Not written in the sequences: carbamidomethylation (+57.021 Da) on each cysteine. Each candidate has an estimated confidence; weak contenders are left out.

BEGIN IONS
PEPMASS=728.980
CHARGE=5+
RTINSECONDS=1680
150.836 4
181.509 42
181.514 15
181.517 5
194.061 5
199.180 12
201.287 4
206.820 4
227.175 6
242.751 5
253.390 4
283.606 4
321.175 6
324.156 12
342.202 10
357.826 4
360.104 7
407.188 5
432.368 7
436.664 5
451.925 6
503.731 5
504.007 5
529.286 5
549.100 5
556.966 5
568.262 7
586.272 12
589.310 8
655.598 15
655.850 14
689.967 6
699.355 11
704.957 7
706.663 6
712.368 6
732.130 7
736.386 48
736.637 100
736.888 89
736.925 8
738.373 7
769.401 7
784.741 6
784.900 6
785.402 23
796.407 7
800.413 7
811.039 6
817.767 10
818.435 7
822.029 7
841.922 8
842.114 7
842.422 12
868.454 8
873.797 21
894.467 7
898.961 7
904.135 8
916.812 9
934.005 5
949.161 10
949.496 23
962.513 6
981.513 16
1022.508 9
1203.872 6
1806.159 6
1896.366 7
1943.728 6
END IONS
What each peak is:
- 199.180: a2
- 227.175: b2
- 324.156: PPE internal
- 342.202: b3
- 360.104: DED internal
- 568.262: b5-H2O
- 586.272: b5
- 699.355: b6
- 784.741: y20 3+
- 784.900: y13 2+
- 796.407: b7
- 817.767: y21 3+
- 841.922: y14 2+
- 842.422: y14 2+ isotope
- 873.797: y23 3+
- 916.812: y24 3+
- 949.161: y25 3+
- 949.496: y25 3+ isotope
- 962.513: y16 2+
- 981.513: y26 3+
- 1022.508: b9
Call: LLDEDLPPEPAVNLSNKLNPNNIHYDRELAAR
Conf.: 90%
Molecular formula: C159H254N46O52; Theoretical neutral mass: 3639.8645 Da; Intensity explained: 27%; Backbone bonds with an ion: 12 of 31; Taxon: Chlamydomonas reinhardtii; Precursor neutral mass: 3639.864 Da

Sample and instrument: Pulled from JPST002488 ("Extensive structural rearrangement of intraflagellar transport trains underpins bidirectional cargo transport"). Sample organism: Chlamydomonas reinhardtii. Deciliated cilia cross-linked in situ with 1 mM DSSO, acetone precipitated, reduced, alkylated, digested with trypsin/LysC, C18 desalted, fractionated by Superdex 30 size exclusion chromatography; Orbitrap Eclipse LC-MS with FAIMS at several compensation voltages. Proteins were subjected to digestion with trypsin. Mass spectrometer used: Orbitrap Eclipse.